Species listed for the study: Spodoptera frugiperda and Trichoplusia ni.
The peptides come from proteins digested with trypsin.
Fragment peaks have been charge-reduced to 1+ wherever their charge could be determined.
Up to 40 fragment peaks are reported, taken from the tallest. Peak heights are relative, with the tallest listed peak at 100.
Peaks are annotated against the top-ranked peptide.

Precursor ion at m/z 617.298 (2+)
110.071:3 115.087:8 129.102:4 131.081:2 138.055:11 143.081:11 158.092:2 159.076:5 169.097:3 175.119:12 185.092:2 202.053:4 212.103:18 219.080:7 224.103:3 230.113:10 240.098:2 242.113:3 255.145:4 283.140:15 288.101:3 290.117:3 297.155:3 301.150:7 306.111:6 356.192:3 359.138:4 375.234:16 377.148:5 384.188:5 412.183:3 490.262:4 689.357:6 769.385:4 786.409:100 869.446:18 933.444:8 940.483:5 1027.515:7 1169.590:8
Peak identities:
ion	m/z
a2	115.087
AS-CO internal	131.081
b2	143.081
y1-NH3	158.092
AS internal	159.076
PA internal	169.097
y1	175.119
b3-H2O	212.103
AM(+15.99) internal	219.080
b3	230.113
b4-H2O	283.140
SAM(+15.99)-H2O internal	288.101
PAQ internal	297.155
b4	301.150
SAM(+15.99) internal	306.111
y3	375.234
ASAM(+15.99) internal	377.148
b5-CH4SO	384.188
PAQD internal	412.183
y4	490.262
y6	689.357
y7-NH3	769.385
y7	786.409
y8-CH4SO	869.446
y8	933.444
y9-CH4SO	940.483
y10-CH4SO	1027.515
Plausible peptides:
- AASAM(+15.99)PAQDSLR (99%)
Mods: oxidation on M5
Formula: C49H84N16O19S
Intensity explained: 84%
Backbone bonds with an ion: 8 of 11
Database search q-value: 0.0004
Measured neutral mass: 1232.581 Da
Order not fixed by the main ion series: A7-Q8, S10-L11